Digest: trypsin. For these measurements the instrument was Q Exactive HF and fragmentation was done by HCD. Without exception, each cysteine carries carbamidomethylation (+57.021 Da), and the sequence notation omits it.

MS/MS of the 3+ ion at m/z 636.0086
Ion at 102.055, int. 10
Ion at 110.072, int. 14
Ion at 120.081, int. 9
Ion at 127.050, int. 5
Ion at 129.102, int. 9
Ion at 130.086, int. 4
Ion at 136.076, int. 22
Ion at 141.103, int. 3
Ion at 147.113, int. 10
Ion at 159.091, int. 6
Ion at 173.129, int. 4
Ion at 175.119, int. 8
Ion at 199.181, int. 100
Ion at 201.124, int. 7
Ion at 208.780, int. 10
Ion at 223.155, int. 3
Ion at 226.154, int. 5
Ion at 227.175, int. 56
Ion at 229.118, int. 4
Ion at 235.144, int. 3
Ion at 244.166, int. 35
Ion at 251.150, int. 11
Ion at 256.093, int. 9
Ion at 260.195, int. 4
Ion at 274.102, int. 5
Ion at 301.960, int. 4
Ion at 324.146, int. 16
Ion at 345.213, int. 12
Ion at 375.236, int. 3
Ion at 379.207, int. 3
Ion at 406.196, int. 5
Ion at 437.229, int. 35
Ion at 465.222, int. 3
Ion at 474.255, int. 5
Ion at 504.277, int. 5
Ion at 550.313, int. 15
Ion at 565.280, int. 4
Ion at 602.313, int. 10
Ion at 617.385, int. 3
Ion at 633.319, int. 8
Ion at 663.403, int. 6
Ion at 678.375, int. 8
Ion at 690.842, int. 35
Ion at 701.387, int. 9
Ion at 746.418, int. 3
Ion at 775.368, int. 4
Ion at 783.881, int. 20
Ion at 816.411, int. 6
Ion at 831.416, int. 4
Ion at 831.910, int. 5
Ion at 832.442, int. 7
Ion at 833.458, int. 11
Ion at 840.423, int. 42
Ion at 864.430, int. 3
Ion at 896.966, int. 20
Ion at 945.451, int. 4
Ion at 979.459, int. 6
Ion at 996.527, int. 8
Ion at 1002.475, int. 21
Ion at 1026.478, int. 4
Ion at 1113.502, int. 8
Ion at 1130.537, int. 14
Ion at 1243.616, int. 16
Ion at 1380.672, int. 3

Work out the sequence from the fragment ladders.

For precursor m/z 636.0086 and charge 3+: neutral mass 1905.004 Da.

We read the y series from the C-terminus, starting from water plus a proton (19.018):
y1 147.113: +128.095 = K
y2 244.166: +97.053 = P
y3 345.213: +101.047 = T
y4 474.255: +129.042 = E
y5 602.313: +128.058 = Q
y6 701.387: +99.074 = V
y7 816.411: +115.024 = D
y8 945.451: +129.040 = E
y9 1002.475: +57.024 = G
y10 1130.537: +128.062 = Q
y11 1243.616: +113.079 = L/I
y12 1380.672: +137.056 = H
Interval from the last y ion to the full peptide (MH+): 525.34 = unidentified residues

Take a proton (1.007) as the start and read the b series from the N-terminus:
b2 227.175: +226.168 = a gap consistent with L/I + L/I
b? 663.403: +436.228 = unidentified residues

Across the two ladders, b 227.175 to the complement of y 1380.672: 299.17 = tentatively L/I + W, order unknown

Result: <226.168><299.17>HLQGEDVQETPK, incomplete where a mass is shown. L stands for leucine or isoleucine, which have the same mass.

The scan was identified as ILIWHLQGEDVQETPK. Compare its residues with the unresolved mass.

IL accounts for the 226.168 gap (calc. 226.168).
IW accounts for the 299.17 gap (calc. 299.163).
Peptide mass: 1905.000 Da (calculated).

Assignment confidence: very high, 99%
Fragment annotation: imm. E = 102.055, imm. H = 110.072, y(1)-H2O = 129.102, y(1)-NH3 = 130.086, y(1) = 147.113, imm. W = 159.091, a(2) = 199.181, internal HL-CO = 223.155, y(2)-H2O = 226.154, b(2) = 227.175, y(4)-NH3++ = 229.118, y(2) = 244.166, internal HL = 251.150, internal WH = 324.146, y(3) = 345.213, internal HLQ = 379.207, internal IWH = 437.229, y(4) = 474.255, internal LIWH = 550.313, y(5) = 602.313, b(5) = 663.403, y(12)++ = 690.842, y(6) = 701.387, y(13)-NH3++ = 775.368, y(13)++ = 783.881, y(7) = 816.411, y(14)-H2O++ = 831.416, y(14)-NH3++ = 831.910, y(14)++ = 840.423, y(15)++ = 896.966, y(8) = 945.451, y(9) = 1002.475, y(10)-NH3 = 1113.502, y(10) = 1130.537, y(11) = 1243.616, y(12) = 1380.672